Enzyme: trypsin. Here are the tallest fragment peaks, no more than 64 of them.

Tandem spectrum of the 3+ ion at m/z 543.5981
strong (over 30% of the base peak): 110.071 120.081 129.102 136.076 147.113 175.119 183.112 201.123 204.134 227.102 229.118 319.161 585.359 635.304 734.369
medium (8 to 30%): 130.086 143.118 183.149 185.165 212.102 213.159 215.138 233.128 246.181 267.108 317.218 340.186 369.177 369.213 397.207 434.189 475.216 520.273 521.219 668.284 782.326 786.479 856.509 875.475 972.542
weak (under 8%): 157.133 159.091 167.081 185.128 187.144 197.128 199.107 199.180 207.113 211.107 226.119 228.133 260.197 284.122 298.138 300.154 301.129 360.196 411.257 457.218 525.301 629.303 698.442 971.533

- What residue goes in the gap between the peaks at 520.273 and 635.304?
  It works out to 115.031, which fits aspartate (D) (residue mass 115.027).

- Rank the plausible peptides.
  KYIDDVLNFSDN[+0.9840]GK [very strong, 99%]

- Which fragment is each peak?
    120.081 immonium F
  129.102 y1-H2O
  130.086 y1-NH3
  136.076 immonium Y
  147.113 y1
  204.134 y2
  319.161 y3
  434.189 y4
  520.273 b4
  521.219 y5
  635.304 b5
  668.284 y6
  734.369 b6
  782.326 y7